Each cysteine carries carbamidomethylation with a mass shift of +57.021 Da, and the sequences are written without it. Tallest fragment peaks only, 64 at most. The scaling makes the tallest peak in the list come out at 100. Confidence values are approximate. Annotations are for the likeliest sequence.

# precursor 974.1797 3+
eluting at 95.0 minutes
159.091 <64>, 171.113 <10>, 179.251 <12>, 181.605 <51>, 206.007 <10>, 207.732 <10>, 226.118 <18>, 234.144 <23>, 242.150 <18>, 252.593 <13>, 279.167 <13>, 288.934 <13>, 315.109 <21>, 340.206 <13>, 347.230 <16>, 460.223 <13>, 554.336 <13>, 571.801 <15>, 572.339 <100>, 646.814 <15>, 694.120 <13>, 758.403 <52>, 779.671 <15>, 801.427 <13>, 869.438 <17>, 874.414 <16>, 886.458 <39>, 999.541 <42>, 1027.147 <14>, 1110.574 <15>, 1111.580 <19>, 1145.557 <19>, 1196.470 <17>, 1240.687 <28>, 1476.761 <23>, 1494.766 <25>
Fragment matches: 234.144 y2 +SK, 347.230 y3 +L, 572.339 y5 +PQ, 758.403 y7 +GE, 886.458 y8 +Q, 999.541 y9 +L, 1240.687 y11 +LQ, 1494.766 b17, 869.438 y8-NH3, 1110.574 y10-NH3, 1145.557 b14-H2O, 1476.761 b17-H2O, 171.113 internal GL, 226.118 internal PQ, 242.150 internal LQ, 159.091 W immonium, 1111.580 y10-NH3 M+1
Proposed sequence: FGSGSAGLGSALASFALWLQLQGEPQLSK (0.90)
Formula: C133H206N34O40
Intensity explained: 64%
Bonds covered: 8 of 28
Residues the ladder does not order: F1-L17, L19-Q20, G23-E24, P25-Q26, S28-K29

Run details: Sampled organism(s): Drosophila melanogaster. Conditions of this sample: material: ovary; extract: streptavidin-enriched biotinylated peptides. Digested with trypsin. Setup: Orbitrap Eclipse, HCD.